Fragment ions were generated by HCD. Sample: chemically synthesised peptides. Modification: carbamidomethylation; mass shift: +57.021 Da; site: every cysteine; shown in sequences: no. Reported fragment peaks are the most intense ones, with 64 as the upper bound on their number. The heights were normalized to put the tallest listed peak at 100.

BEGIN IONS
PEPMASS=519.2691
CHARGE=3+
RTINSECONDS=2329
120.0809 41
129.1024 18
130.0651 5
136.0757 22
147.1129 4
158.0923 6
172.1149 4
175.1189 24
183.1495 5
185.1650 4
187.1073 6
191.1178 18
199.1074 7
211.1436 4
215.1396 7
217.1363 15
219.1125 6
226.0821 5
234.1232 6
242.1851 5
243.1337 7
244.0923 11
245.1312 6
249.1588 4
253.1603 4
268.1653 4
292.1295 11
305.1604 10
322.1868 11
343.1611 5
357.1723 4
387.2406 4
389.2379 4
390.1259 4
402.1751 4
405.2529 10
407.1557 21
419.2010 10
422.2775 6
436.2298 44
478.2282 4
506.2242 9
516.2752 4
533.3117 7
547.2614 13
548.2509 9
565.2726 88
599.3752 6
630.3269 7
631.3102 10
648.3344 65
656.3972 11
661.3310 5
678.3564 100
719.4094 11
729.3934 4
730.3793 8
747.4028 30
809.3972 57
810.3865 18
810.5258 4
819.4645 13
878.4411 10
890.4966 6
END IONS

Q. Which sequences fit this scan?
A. KLYQDVMLENFR (high, 99%)

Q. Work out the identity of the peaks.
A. immonium F 120.0809, immonium Y 136.0757, y1-NH3 158.0923, y1 175.1189, LE-CO internal 215.1396, ML-CO internal 217.1363, b2 242.1851, LE internal 243.1337, QD internal 244.0923, ML internal 245.1312, YQ internal 292.1295, y2-NH3 305.1604, y2 322.1868, QDV internal 343.1611, b3-H2O 387.2406, b3 405.2529, YQD internal 407.1557, y3-NH3 419.2010, y3 436.2298, YQDV internal 506.2242, b4 533.3117, y4-H2O 547.2614, y4-NH3 548.2509, y4 565.2726, b5-H2O 630.3269, b5-NH3 631.3102, b5 648.3344, y5-NH3 661.3310, y5 678.3564, a6 719.4094, b6-H2O 729.3934, b6-NH3 730.3793, b6 747.4028, y6 809.3972, b7 878.4411

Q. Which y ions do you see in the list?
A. y1, y2, y3, y4, y5 and y6.

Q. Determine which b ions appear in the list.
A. b2, b3, b4, b5, b6 and b7.

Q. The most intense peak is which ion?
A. It is y5 at m/z 678.3564: the last 5 residues (LENFR), charge 1+.